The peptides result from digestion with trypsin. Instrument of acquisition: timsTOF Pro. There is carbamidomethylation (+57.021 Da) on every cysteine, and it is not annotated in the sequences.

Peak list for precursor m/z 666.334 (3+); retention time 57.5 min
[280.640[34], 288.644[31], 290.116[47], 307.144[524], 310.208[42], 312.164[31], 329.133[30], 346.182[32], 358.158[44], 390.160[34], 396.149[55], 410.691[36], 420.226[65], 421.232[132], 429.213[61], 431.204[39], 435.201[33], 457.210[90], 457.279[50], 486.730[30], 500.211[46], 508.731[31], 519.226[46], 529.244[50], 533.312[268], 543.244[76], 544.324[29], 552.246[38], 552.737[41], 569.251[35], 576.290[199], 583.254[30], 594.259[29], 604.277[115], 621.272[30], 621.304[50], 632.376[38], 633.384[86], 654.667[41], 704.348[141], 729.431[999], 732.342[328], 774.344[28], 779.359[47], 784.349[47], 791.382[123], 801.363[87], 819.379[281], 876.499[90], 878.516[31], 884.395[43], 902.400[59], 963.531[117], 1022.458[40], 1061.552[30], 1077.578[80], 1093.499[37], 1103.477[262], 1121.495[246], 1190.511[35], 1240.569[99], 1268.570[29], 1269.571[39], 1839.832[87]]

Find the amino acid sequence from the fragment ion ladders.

The precursor at m/z 666.334, charge 3+, has a neutral mass of 1995.980 Da.

y series, reading in from the C-terminus, initial value water plus a proton (19.018):
y2 307.144: +288.126 = a gap that may be C(+57.02) + K (this step gives no order)
y3 420.226: +113.082 = L/I
y4 533.312: +113.086 = L/I
y5 632.376: +99.064 = V
y6 729.431: +97.055 = P
y7 876.499: +147.068 = F
y8 963.531: +87.032 = S
y9 1077.578: +114.047 = N
MH+ - last y ion: 919.41 = a stretch that the mass alone does not identify

With a proton (1.007) as the starting point, the b ladder from the N-terminus reads:
b ion 457.210: +456.203 = a stretch that the mass alone does not identify
b ion 604.277: +147.067 = F
b ion 732.342: +128.065 = Q
b ion 819.379: +87.037 = S
b ion 1121.495: +302.116 = a stretch that the mass alone does not identify
b ion 1268.570: +147.075 = F

b 819.379 plus y 1077.578 differs from the neutral mass plus two protons by 101.04 = T

Putting the steps together: <gap 456.203>FQSTNSFPVLL<gap 288.126>. This is not a full sequence. Each L may be isoleucine.

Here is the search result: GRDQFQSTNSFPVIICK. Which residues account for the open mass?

- GRDQ: calculated 456.208, observed 456.203
- C(+57.02)K: calculated 288.126, observed 288.126
Calculated mass 1995.984 Da; observed 1995.980 Da.

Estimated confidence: very high
Interpreted peaks: 307.144 is y2; 420.226 is y3; 533.312 is y4; 632.376 is y5; 729.431 is y6; 876.499 is y7; 963.531 is y8; 1077.578 is y9; 457.210 is b4; 604.277 is b5; 732.342 is b6; 819.379 is b7; 1121.495 is b10; 1268.570 is b11; 290.116 is y2-NH3; 358.158 is b6-NH3++; 801.363 is b7-H2O; 902.400 is b8-H2O; 508.731 is b9-H2O++; 1103.477 is b10-H2O; 552.246 is b10-H2O++; 552.737 is b10-NH3++; 576.290 is a5; 704.348 is a6; 791.382 is a7; 1093.499 is a10; 1240.569 is a11; 390.160 is int STNS; 457.279 is int FPVI; 1269.571 is b11 M+1